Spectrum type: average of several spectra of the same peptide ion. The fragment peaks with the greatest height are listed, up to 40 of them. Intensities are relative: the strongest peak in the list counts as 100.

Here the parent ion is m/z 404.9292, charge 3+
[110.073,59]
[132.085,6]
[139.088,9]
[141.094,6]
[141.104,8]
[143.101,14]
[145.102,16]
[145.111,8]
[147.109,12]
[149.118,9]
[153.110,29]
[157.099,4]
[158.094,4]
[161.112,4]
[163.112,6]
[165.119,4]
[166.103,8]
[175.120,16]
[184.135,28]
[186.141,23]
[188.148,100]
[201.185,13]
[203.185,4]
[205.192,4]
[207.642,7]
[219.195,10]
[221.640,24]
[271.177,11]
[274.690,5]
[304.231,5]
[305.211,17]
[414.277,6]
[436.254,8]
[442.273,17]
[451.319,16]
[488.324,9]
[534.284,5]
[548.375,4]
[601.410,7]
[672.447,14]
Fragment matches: H immonium 110.073; y1-NH3 158.094; y1 175.120; b1 2+ 221.640; b2 2+ 271.177; tag ion 305.211; a1 414.277; b1 442.273; y4 488.324; y5 601.410; y6 672.447
Interpretation: (+304.21)-HVAITVLR
Confidence in the match: 99%
Formula: C48[13C]7H97N16[15N]O13; Matched intensity: 33%; Protein match: Pyridoxine 4-dehydrogenase (pdxI, P25906); Protein positions: 36-43; Species: Escherichia coli

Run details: The specimen is from Escherichia coli. Fragmentation method: HCD.